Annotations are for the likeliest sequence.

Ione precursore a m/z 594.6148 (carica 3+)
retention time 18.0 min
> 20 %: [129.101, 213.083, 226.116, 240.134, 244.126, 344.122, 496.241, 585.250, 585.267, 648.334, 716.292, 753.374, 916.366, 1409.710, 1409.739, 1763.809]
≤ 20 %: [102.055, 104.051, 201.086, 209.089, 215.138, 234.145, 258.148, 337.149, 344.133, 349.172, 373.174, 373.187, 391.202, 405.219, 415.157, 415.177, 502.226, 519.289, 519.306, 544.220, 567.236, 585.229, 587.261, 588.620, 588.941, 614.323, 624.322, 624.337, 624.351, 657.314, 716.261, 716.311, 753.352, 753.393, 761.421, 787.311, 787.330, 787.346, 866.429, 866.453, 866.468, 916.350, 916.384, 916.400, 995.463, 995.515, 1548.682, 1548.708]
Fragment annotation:
y2	234.15
y3	349.17
y4	496.24
y5	624.34
y6	753.37
y7	866.47
y8	995.52
b3	373.17
b5	585.25
b6	716.29
b7	787.33
b8	916.37
b13	1548.68
b5-H2O	567.24
a1	102.06
prec-H2O+++	588.62
prec-NH3+++	588.94
internal PDM	344.13
internal KFD	391.20
internal EKF	405.22
internal KFDK	519.29
Imm-M	104.05
Putative peptide: (+42.01)-SDKPDMAEIEKFDKS [99%]
Modified residues: acetylation on the N-terminus | Chemical formula: C76H120N18O29S | Calculated monoisotopic mass: 1780.8189 Da | Mass error: +2.0 ppm | Explained intensity: 31% | Bonds covered: 10 of 14 | Protein match: Thymosin beta-4 (TMSB4X, P62328) | Residues: 2-16 | Taxon: Homo sapiens

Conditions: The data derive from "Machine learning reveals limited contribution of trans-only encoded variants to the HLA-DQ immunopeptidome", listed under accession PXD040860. The sample under study is from Homo sapiens. Sample details: run type: fraction series; strain: IHW09031; material: HLA-homozygous B lymphoblastoid cells; medium: RPMI with 15% fetal bovine serum and sodium pyruvate; extract: HLA-DQ-bound peptides (SPVL3 antibody affinity eluate); fraction: RP-HPLC fraction 21. Protease digestion: not performed. Mass spectrometer used: TripleTOF 5600.